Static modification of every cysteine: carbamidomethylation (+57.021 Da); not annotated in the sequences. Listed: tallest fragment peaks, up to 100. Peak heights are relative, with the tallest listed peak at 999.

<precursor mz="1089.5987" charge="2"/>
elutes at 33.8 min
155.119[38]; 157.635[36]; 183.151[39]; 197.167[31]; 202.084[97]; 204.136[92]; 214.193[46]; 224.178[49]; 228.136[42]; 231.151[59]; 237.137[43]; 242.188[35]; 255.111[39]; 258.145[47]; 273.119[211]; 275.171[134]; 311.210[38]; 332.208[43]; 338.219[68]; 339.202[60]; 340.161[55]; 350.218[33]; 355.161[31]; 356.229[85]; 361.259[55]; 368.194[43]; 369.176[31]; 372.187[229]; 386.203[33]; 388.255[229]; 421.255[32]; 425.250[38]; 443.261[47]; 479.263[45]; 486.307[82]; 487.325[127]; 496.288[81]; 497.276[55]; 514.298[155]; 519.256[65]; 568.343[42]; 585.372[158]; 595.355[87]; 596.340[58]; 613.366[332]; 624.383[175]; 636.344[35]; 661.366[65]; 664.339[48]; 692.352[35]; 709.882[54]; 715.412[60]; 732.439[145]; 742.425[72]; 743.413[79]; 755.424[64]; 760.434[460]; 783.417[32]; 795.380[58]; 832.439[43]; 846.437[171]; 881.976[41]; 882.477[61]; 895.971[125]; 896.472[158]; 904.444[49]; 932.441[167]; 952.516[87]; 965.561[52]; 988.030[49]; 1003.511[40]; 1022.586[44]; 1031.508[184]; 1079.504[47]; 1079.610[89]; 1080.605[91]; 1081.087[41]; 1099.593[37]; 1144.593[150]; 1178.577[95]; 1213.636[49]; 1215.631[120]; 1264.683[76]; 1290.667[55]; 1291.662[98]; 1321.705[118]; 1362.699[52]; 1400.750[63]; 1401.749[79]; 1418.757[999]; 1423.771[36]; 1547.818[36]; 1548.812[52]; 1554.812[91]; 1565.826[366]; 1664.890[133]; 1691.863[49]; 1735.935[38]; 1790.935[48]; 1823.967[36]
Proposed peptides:
* KLNSAVFPGGQGGPLMHVIAGK (99%)
Theoretical neutral mass: 2177.1779 Da | Intensity explained: 75% | Cleavages seen: 17 of 21 | Taxon: Aliivibrio salmonicida | Neutral mass: 2177.183 Da
Ion assignments: 1418.757 is y15, 760.434 is b7, 1565.826 is y16, 613.366 is b6, 388.255 is y4, 372.187 is internal NSAV, 273.119 is internal NSA, 624.383 is y6, 846.437 is b17²⁺, 585.372 is a6, 896.472 is b18²⁺ isotope, 514.298 is b5, 732.439 is a7, 275.171 is y3, 1664.890 is y17, 487.325 is y5, 895.971 is b18²⁺, 1321.705 is y14, 202.084 is internal NS, 204.136 is y2, 1554.812 is b16, 1080.605 is y11 isotope, 1079.610 is y11, 952.516 is b19²⁺, 595.355 is b6-H2O, 356.229 is b3, 486.307 is a5, 496.288 is b5-H2O, 743.413 is b7-NH3, 1264.683 is y13, 742.425 is b7-H2O, 338.219 is b3-H2O, 755.424 is y7, 339.202 is b3-NH3, 596.340 is b6-NH3, 340.161 is internal PGGQ, 497.276 is b5-NH3, 709.882 is y15²⁺, 1548.812 is y16-NH3, 965.561 is y9, 224.178 is b2-H2O, 1213.636 is b13, 988.030 is b20²⁺, 1691.863 is b17, 1790.935 is b18, 443.261 is b4, 258.145 is y3-NH3, 214.193 is a2, 1022.586 is y10, 237.137 is internal HV, 228.136 is internal LN, 1081.087 is p-NH3²⁺, 255.111 is internal NSA-H2O, 1735.935 is y18, 425.250 is b4-H2O, 1099.593 is b11, 1423.771 is b15, 242.188 is b2, 386.203 is internal LNSA, 350.218 is internal HVI, 783.417 is y16²⁺, 421.255 is internal HVIA

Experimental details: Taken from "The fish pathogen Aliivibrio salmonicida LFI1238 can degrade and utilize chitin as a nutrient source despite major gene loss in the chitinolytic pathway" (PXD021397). This one is from Aliivibrio salmonicida LFI1238. The sample: strain: LFI1238; medium: minimal medium with 1% beta-chitin as sole carbon source; time: mid-exponential phase. Peptides were generated by digestion with trypsin. Acquisition: HCD on Q Exactive.